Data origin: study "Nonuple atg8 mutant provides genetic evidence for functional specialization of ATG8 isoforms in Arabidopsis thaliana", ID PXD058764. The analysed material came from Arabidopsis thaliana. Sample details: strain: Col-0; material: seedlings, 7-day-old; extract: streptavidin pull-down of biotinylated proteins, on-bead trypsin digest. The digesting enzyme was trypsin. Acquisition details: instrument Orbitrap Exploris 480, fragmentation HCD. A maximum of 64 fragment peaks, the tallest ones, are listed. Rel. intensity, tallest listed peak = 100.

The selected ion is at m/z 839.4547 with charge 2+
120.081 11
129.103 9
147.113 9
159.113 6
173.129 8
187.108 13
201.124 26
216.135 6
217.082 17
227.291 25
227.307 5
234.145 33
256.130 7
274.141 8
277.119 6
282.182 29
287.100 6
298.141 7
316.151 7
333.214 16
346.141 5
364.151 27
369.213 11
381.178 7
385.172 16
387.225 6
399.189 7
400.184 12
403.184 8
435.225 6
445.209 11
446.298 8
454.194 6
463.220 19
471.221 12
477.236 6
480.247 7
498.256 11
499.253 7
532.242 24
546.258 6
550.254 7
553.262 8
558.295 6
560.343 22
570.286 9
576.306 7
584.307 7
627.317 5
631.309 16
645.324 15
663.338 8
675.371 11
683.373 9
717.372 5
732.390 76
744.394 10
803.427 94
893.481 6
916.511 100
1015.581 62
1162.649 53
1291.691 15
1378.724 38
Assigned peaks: 147.113 [y1] | 234.145 [y2] | 333.214 [y3] | 446.298 [y4] | 560.343 [y5] | 675.371 [y6] | 732.390 [y7] | 803.427 [y8] | 916.511 [y9] | 1015.581 [y10] | 1162.649 [y11] | 1291.691 [y12] | 1378.724 [y13] | 201.124 [b2] | 387.225 [b4] | 663.338 [b6] | 129.103 [y1-H2O] | 216.135 [y2-H2O] | 282.182 [b3-H2O] | 369.213 [b4-H2O] | 498.256 [b5-H2O] | 645.324 [b6-H2O] | 744.394 [b7-H2O] | 173.129 [a2] | 159.113 [SV-CO internal] | 187.108 [SV internal] | 217.082 [SE internal] | 256.130 [SVS-H2O internal] | 274.141 [SVS internal] | 277.119 [EF internal] | 287.100 [GDN internal] | 298.141 [VSE-H2O internal] | 316.151 [VSE internal] | 346.141 [SEF-H2O internal] | 364.151 [SEF internal] | 400.184 [GDNL internal] | 403.184 [SVSE internal] | 463.220 [VSEF internal] | 120.081 [imm F]
First choice: LSVSEFVLAGDNLVSK
ID confidence: very strong, 99%
Molecular formula: C75H124N18O25
Monoisotopic mass: 1676.8985 Da
Matched intensity: 78%
Bonds covered: 14 of 15
Precursor neutral mass: 1676.895 Da